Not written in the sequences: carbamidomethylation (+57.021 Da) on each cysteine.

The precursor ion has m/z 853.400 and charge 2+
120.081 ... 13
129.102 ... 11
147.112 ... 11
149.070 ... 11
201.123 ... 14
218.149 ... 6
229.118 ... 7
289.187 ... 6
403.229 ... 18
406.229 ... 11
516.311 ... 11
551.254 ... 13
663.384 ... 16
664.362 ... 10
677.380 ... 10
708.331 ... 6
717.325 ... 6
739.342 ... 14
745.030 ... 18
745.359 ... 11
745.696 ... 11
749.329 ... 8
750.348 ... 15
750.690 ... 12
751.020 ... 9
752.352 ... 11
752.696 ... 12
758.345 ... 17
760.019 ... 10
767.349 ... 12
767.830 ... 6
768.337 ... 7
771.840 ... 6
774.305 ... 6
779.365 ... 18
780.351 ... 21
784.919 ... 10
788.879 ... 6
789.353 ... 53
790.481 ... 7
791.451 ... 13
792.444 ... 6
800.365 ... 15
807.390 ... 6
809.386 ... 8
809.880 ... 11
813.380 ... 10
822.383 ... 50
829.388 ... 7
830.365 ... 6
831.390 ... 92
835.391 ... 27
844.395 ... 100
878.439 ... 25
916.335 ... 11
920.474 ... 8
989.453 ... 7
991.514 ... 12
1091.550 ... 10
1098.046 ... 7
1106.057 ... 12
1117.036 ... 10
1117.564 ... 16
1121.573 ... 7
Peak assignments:
147.112	y1 +K
406.229	y4 +TGT
677.380	y7 +SAI
739.342	y14(2+)
788.879	y15(2+) +V
229.118	b2 +EV
916.335	b8
129.102	y1-H2O
201.123	a2
844.395	p-H2O(2+)
120.081	imm(F)
Rank 1: EVFSTQADLSAITGTK + a calcium ion in place of two protons (+37.947 Da) (site open) - uncertain

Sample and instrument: The sample material stems from Mus musculus. Mice with colitis induced by dextran sodium sulfate were compared with control mice to test how peripheral intestinal inflammation changes cerebrospinal fluid protein composition. Label-free proteomics was run on single-animal CSF samples. Recorded for this sample: material: cerebrospinal fluid; extract: ENRICH-iST bead enrichment. The enzyme used for digestion was trypsin. Data were collected on Q Exactive.